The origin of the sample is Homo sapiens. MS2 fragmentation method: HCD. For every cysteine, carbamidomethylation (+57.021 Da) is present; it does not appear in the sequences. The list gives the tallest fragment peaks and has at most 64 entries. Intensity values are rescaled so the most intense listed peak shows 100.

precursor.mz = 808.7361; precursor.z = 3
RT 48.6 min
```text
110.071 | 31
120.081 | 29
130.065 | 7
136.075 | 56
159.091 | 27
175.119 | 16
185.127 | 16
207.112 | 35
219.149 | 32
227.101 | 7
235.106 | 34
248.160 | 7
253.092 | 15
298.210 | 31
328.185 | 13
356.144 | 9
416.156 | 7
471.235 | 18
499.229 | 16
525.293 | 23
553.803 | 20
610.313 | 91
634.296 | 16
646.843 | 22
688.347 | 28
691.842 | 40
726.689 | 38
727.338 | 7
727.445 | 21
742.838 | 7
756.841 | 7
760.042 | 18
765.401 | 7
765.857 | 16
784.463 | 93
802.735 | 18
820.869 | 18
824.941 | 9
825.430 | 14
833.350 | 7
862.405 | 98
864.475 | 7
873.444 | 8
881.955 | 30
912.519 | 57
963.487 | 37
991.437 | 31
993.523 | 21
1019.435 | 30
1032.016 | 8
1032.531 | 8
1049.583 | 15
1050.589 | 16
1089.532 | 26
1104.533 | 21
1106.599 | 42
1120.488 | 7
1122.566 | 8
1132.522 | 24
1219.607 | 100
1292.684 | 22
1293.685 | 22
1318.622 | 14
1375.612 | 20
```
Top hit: FVDHYNGWIWGHQGPQLLTR
Estimated probability: 99%
Modified residues: none | Molecular formula: C114H158N32O28 | Mass error: -2.4 ppm | Protein: Lactosylceramide 4-alpha-galactosyltransferase (A4GALT, Q9NPC4) | Protein positions: 237-256 | Species: Homo sapiens | Observed mass: 2423.186 Da | Residues whose order the peaks leave open: F1-V2, P15-T19
Ion assignments: 175.12 = y1, 727.45 = y6, 784.46 = y7, 912.52 = y8, 1049.58 = y9, 525.29 = y9++, 1106.60 = y10, 553.80 = y10++, 1292.68 = y11, 646.84 = y11++, 824.94 = y14++, 881.96 = y15++, 963.49 = y16++, 1032.02 = y17++, 688.35 = y17+++, 1089.53 = y18++, 726.69 = y18+++, 499.23 = b4, 833.35 = b7, 1019.44 = b8, 1132.52 = b9, 1375.61 = b11, 756.84 = b12++, 820.87 = b13++, 873.44 = y15-NH3++, 219.15 = a2, 471.24 = a4, 991.44 = a8, 802.74 = prec-H2O+++, 253.09 = internal-DH, 416.16 = internal-DHY, 110.07 = immonium H, 120.08 = immonium F, 136.08 = immonium Y, 159.09 = immonium W, 1050.59 = y9 isotope, 1293.69 = y11 isotope